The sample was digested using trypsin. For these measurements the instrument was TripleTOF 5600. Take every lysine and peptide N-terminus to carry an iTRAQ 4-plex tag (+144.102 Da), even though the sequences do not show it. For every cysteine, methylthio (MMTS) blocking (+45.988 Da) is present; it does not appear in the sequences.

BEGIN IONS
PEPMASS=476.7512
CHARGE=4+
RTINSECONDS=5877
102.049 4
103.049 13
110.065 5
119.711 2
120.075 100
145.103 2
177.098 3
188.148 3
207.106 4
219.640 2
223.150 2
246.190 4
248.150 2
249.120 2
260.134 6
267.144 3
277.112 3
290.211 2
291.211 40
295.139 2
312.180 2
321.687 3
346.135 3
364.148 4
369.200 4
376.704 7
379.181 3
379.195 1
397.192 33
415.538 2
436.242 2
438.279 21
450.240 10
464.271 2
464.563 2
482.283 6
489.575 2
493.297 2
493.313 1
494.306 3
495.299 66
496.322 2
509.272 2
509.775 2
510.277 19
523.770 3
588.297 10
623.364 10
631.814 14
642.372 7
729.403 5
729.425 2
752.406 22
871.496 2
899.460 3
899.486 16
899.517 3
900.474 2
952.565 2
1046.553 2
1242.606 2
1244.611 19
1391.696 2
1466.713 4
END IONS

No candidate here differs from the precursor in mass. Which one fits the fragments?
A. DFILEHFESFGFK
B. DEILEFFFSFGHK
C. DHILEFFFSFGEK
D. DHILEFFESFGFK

D

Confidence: 0.99
Assigned peaks: 260.134 -> b1, 291.211 -> y1, 312.180 -> b4²⁺, 321.687 -> y4²⁺, 364.148 -> int. FES, 369.200 -> a2, 376.704 -> b5²⁺, 379.181 -> b2-H2O, 397.192 -> b2, 438.279 -> y2, 450.240 -> b6²⁺, 482.283 -> a3, 495.299 -> y3, 510.277 -> b3, 523.770 -> b7²⁺, 588.297 -> b8²⁺, 623.364 -> b4, 631.814 -> b9²⁺, 642.372 -> y4, 729.403 -> y5, 752.406 -> b5, 899.486 -> b6, 1046.553 -> b7, 1244.611 -> b9-H2O, 1391.696 -> b10-H2O, 1466.713 -> b11